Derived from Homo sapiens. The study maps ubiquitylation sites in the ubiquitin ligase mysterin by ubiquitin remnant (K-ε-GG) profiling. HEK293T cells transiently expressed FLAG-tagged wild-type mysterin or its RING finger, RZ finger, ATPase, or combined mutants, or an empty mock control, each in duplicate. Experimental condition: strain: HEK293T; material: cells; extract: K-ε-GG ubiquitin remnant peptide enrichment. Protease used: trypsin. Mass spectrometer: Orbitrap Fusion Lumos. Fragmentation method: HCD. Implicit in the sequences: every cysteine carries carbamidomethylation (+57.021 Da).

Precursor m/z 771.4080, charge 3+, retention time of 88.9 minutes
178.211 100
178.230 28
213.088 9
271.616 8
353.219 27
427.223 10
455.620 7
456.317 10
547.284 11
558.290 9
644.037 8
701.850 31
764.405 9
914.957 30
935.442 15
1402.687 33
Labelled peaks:
* 935.44 = y7
* 1402.69 = y10
* 701.85 = y10++
* 914.96 = y14++
* 353.22 = b4-H2O
Ranking:
1) LGLSIPDLTPK(+114.04)QVDMWQTR 0.60
Measured neutral mass: 2311.202 Da